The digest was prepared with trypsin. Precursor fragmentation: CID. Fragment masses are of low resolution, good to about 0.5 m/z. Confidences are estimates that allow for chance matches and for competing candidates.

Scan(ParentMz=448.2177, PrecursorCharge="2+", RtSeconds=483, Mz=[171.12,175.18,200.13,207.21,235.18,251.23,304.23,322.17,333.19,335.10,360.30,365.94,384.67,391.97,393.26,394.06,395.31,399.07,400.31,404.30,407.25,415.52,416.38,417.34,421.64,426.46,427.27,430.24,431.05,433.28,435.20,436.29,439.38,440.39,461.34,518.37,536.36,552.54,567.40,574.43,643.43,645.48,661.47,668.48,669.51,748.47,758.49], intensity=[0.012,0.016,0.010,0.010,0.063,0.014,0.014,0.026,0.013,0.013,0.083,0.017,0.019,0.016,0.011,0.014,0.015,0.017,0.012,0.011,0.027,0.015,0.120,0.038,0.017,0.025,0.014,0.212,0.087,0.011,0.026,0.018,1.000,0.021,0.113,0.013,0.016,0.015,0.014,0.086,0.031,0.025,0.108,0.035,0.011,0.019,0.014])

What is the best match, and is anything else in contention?
M(ox)SSLTGQR, confident

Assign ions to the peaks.
235.18 = b2; 322.17 = b3; 360.30 = y3; 407.25 = a4; 435.20 = b4; 439.38 = prec-H2O(2+); 461.34 = y4; 574.43 = y5; 643.43 = y6-H2O; 661.47 = y6

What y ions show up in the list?
y3, y4, y5 and y6.